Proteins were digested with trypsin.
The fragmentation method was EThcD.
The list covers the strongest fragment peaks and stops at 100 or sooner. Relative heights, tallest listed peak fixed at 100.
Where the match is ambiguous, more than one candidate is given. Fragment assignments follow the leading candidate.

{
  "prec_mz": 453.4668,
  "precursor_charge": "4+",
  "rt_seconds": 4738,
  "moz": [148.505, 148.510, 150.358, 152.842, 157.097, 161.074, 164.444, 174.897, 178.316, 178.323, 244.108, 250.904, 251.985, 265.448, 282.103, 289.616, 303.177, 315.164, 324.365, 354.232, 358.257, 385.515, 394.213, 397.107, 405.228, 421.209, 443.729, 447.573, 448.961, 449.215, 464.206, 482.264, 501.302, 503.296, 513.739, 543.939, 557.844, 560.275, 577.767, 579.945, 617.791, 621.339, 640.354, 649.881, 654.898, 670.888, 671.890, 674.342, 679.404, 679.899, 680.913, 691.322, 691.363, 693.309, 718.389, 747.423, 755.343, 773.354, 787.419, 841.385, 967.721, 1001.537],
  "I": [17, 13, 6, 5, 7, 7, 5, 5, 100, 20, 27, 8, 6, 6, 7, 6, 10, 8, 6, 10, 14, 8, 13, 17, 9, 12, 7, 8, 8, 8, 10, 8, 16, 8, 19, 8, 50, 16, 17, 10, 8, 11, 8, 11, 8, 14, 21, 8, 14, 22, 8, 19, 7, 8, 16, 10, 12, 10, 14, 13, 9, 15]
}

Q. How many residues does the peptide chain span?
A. 14 amino acid residues.

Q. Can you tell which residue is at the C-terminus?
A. Lysine, K.

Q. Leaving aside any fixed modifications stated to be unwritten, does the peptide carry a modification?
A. No, there is none to report.

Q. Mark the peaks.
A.
303.177: c2+
385.515: y9+++
448.961: precursor-H2O++++
449.215: precursor-NH3++++
464.206: y7++
513.739: y8++
560.275: c9++
577.767: y9++
617.791: c10++
674.342: c5+
691.322: c11++
693.309: z5+
755.343: z12++
841.385: c13++

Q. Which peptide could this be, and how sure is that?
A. {"ERELEQVMSDFYHK": "high, 99%"}

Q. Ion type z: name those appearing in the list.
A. z5 and z12.

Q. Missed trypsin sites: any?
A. Missed sites: 1, after R2.

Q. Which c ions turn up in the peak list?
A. c2, c5, c9, c10, c11 and c13.

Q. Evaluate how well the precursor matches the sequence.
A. Error in ppm: +1.4 (calculated m/z 453.4662).